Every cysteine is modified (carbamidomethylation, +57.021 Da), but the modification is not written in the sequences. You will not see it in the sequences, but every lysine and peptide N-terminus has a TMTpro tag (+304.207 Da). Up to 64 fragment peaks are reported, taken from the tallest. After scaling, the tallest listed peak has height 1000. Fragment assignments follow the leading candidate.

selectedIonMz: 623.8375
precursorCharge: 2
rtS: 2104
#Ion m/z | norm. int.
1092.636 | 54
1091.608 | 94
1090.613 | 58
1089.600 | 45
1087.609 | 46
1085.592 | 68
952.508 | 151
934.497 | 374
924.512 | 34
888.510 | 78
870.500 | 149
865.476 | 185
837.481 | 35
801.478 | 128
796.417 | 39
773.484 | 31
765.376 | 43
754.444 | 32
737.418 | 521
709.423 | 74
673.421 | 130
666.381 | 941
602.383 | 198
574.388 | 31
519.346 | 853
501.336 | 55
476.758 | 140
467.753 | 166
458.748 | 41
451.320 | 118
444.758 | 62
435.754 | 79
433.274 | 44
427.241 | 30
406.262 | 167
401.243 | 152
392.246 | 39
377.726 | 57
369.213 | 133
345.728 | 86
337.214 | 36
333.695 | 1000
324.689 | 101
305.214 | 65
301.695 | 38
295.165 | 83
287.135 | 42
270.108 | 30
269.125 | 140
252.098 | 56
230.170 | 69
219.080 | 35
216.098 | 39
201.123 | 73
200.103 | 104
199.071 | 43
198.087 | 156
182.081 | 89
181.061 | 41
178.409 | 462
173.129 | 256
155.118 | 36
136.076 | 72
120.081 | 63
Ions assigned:
- 182.081: y1 +Y
- 295.165: y2 +I
- 406.262: b1 +T
- 519.346: b2 +L
- 666.381: b3 +M[+15.9949]
- 737.418: b4 +A
- 865.476: b5 +Q
- 952.508: b6 +S
- 501.336: b2-H2O
- 602.383: b3-CH4SO
- 673.421: b4-CH4SO
- 801.478: b5-CH4SO
- 888.510: b6-CH4SO
- 934.497: b6-H2O
- 709.423: a4
- 837.481: a5
- 924.512: a6
- 269.125: internal-AQS-H2O
- 287.135: internal-AQS
- 136.076: immonium Y
- 305.214: intact tag
Proposed peptide: TLM[+15.9949]AQSIY
Assignment confidence: near certain
Other contenders: none
Modified residues: oxidation on M3 | Precursor mass error: +0.4 ppm | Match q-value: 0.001 | Observed mass: 1245.660 Da | Specificity: one end was not made by the enzyme | Residues the ladder does not order: none

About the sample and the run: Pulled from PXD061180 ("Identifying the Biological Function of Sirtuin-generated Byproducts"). The sample analysed here came from Homo sapiens. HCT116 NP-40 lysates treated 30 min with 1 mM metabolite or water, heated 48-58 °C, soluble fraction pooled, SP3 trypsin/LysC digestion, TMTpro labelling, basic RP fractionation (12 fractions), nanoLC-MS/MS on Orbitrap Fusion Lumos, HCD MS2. Conditions of this sample: strain: HCT116; material: cell lysate; extract: soluble fraction after 48-58 °C heat gradient; multiplexed treatments: water control, O-acetyl-ADP-ribose, ADP-ribose, nicotinamide, NAD, AMP (1 mM each). The protease here was trypsin. Acquired on Orbitrap Fusion Lumos with HCD.